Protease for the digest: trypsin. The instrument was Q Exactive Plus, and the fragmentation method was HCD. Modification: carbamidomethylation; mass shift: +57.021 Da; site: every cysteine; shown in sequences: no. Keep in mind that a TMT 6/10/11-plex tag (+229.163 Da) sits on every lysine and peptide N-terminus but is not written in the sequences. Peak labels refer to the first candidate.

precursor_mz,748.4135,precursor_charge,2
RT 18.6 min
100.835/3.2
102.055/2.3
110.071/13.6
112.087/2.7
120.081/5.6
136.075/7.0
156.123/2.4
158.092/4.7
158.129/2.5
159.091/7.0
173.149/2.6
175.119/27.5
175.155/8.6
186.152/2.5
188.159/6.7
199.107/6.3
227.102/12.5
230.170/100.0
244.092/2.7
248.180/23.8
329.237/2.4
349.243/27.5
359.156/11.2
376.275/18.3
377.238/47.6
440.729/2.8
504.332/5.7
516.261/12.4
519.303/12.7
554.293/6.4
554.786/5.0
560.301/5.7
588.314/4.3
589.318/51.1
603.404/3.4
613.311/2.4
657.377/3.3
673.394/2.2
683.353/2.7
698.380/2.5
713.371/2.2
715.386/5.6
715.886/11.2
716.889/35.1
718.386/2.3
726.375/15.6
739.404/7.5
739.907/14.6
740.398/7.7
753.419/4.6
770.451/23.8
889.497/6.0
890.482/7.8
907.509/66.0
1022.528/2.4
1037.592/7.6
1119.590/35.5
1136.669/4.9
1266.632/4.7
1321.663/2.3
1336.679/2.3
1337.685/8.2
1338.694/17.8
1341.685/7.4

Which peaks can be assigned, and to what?
175.119 y1+ +R, 673.394 y6+, 770.451 y7+ +P, 907.509 y8+ +H, 1022.528 y9+ +D, 1119.590 y10+ +P, 560.301 y10++, 377.238 b1+ +F, 589.318 b3+ +PD, 726.375 b4+ +H, 440.729 b6++ +PG, 554.293 b8++ +IN, 158.092 y1-NH3+, 753.419 y7-NH3+, 889.497 y8-H2O+, 890.482 y8-NH3+, 349.243 a1+, 698.380 a4+, 739.404 parent-H2O++, 110.071 imm. H, 112.087 imm. R-NH3, 120.081 imm. F, 230.170 whole tag

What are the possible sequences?
1. FPDHPGINLTR (high)

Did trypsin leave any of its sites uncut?
No, none.